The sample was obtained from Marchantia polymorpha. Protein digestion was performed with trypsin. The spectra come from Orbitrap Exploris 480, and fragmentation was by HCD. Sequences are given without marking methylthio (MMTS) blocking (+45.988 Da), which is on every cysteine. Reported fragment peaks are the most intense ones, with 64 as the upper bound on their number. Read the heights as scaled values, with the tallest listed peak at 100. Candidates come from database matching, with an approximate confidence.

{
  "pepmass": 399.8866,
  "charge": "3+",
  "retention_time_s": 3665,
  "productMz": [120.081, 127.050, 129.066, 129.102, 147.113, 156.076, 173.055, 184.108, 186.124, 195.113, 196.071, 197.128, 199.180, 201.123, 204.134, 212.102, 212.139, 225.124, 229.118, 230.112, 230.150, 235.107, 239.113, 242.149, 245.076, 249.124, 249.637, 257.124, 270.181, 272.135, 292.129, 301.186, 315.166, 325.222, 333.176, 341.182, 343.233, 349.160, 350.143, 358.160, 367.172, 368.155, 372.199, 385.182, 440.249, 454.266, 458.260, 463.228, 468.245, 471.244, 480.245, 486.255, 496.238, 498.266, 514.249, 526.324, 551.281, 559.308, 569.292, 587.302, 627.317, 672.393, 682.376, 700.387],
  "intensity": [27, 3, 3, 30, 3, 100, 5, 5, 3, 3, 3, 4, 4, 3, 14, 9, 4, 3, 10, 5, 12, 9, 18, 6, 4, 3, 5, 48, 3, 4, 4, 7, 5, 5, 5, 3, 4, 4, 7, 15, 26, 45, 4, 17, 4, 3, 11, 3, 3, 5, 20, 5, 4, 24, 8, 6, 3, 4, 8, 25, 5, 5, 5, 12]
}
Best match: TKLDELIQTH 0.99
Chemical formula: C52H88N14O18 | Calculated mass: 1196.6401 Da | Backbone bonds with an ion: 8 of 9 | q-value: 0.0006 | Observed mass: 1196.638 Da | Cleavage: one end was not made by the enzyme | Order not fixed by the main ion series: T1-K2
Assigned peaks:
ion	m/z
y1	156.08
y2	257.12
y2^2	129.07
y3	385.18
y4	498.27
y4^2	249.64
b2	230.15
b3	343.23
b4	458.26
b5	587.30
b6	700.39
y2-H2O	239.11
y3-H2O	367.17
y3-NH3	368.16
b2-H2O	212.14
b3-H2O	325.22
b4-H2O	440.25
b5-H2O	569.29
b6-H2O	682.38
a5	559.31
a6	672.39
internal-LD-CO	201.12
internal-QT-H2O	212.10
internal-LD	229.12
internal-QT	230.11
internal-IQ	242.15
internal-DE	245.08
internal-LDE	358.16
internal-LDEL	471.24
internal-KLDE	486.26